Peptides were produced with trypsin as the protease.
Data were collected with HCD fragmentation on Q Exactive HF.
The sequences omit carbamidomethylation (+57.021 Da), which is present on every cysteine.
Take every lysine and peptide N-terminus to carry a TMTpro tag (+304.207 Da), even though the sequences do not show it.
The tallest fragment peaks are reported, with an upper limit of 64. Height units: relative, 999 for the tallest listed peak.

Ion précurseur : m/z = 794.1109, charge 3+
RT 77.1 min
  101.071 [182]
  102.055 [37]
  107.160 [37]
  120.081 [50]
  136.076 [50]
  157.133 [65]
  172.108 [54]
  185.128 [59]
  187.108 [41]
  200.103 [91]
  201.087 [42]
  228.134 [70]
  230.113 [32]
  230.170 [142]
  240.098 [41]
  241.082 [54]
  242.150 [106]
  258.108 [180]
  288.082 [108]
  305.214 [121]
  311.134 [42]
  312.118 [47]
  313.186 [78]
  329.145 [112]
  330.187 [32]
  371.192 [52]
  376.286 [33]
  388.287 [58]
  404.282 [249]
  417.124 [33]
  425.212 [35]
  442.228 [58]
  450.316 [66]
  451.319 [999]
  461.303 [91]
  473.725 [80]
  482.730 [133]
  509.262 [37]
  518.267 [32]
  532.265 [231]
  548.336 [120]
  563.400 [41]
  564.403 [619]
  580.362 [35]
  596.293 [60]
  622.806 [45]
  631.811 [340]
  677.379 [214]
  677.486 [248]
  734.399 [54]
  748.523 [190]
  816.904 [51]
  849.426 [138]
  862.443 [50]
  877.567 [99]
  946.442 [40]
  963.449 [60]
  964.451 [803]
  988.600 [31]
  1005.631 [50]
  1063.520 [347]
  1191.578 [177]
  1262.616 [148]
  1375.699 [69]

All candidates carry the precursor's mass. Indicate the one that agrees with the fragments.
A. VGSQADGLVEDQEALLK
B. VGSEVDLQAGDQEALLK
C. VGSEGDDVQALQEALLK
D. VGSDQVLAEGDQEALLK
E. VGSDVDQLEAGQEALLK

VGSEGDDVQALQEALLK, labeled C.

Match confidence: secure
Fragment assignments:
  101.071 immonium Q
  102.055 immonium E
  157.133 internal AL-CO
  172.108 internal QA-CO
  185.128 internal AL
  200.103 internal QA
  201.087 internal EA
  228.134 internal VQ
  230.113 internal QE-CO
  240.098 internal QE-H2O
  242.150 internal LQ
  258.108 internal QE
  288.082 internal GDD
  305.214 cleaved tag
  311.134 internal QEA-H2O
  313.186 internal QAL
  329.145 internal QEA
  371.192 internal LQE
  376.286 a1
  404.282 b1
  417.124 internal EGDD
  442.228 internal ALQE
  451.319 y1
  461.303 b2
  548.336 b3
  564.403 y2
  677.379 b4
  677.486 y3
  734.399 b5
  748.523 y4
  849.426 b6
  877.567 y5
  946.442 b7-H2O
  964.451 b7
  988.600 y6-NH3
  1005.631 y6
  1063.520 b8
  1191.578 b9
  1262.616 b10
  1375.699 b11